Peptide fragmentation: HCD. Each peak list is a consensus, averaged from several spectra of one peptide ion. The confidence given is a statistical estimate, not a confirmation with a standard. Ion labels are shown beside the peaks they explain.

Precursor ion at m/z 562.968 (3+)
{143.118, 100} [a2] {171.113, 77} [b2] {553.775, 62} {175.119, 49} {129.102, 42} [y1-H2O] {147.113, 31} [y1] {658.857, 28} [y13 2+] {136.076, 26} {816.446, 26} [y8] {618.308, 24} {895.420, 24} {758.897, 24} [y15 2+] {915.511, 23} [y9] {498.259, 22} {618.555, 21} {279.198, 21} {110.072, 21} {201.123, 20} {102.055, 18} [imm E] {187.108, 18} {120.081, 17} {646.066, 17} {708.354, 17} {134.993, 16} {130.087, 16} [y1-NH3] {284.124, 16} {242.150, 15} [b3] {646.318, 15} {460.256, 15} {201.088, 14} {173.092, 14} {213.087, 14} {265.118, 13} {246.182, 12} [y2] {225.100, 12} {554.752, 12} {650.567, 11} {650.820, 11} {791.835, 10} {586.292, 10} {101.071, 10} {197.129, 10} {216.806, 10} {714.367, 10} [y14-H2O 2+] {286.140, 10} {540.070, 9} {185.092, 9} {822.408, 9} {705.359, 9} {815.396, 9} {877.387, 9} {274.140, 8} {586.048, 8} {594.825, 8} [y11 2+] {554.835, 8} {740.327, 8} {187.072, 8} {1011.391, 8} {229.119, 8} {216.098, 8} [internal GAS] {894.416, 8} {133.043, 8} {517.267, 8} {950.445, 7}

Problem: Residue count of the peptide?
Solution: Residues: 17.

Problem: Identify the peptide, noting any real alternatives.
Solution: {"AVAEGASK[Carboxymethyl]VDGAEVVVK": 0.99}

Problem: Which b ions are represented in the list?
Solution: b2 and b3.

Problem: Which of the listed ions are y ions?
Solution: y1, y2, y8, y9, y11, y13 and y15.

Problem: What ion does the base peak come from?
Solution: m/z 143.118 is a2: the first 2 residues (AV), charge 1+, minus CO.

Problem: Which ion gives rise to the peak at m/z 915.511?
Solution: That peak, m/z 915.511, is y9: the last 9 residues (VDGAEVVVK), charge 1+.